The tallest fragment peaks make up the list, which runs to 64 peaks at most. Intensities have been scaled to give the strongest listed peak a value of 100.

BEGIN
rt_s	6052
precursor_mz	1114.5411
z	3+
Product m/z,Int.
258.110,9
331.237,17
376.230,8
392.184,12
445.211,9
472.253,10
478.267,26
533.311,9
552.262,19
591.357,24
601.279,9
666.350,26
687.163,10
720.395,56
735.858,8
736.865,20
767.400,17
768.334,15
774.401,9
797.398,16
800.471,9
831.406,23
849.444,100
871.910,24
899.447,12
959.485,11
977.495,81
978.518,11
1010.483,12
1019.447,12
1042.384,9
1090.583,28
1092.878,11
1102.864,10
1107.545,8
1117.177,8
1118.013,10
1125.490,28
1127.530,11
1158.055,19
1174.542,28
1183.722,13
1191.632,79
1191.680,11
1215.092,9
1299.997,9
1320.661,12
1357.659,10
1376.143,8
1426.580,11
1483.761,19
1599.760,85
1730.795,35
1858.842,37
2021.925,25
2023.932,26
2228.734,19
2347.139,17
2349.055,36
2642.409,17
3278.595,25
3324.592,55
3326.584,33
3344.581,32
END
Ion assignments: 331.237 = y3, 478.267 = y4, 591.357 = y5, 720.395 = y6, 849.444 = y7, 977.495 = y8, 1090.583 = y9, 1191.632 = y10, 1320.661 = y11, 1483.761 = y12, 871.910 = y14 2+, 1158.055 = y19 2+, 666.350 = b6, 767.400 = b7, 735.858 = b13 2+, 1599.760 = b14, 1730.795 = b15, 1858.842 = b16, 2021.925 = b17, 1376.143 = b23 2+, 959.485 = y8-H2O, 797.398 = y13-H2O 2+, 1118.013 = b19-NH3 2+, 1174.542 = b20-NH3 2+, 258.110 = int QE
Top candidate: (-17.03)-QVLDNLTMEKSDLEMQYETLQEELM(+15.99)ALK [almost certain, 99%]
PTMs: cyclisation to pyroglutamate on the N-terminus and oxidation on M25
Molecular formula: C143H233N33O52S3
Calculated monoisotopic mass: 3340.5764 Da
Precursor error: +7.5 ppm
Matched intensity: 57%
Bond coverage: 16 of 27
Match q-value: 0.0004
From protein: Keratin, type I cytoskeletal 9 (KRT9, P35527)
Species: Homo sapiens
Neutral mass: 3340.601 Da
Order not shown by the fragments: Q1-L6, M8-E9, K10-L13, A26-K28

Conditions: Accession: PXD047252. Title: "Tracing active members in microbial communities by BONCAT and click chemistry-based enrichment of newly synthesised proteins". The study's record names Saccharomyces cerevisiae and Escherichia coli str. K-12 substr. W3110. Recorded for this sample: material: biogas reactor cell suspension; treatment: ethanol with azidohomoalanine; time: 24 h; extract: newly synthesised protein eluate (amino acid-blocked streptavidin beads). Enzyme: trypsin. MS used: Bruker Daltonics timsTOF series.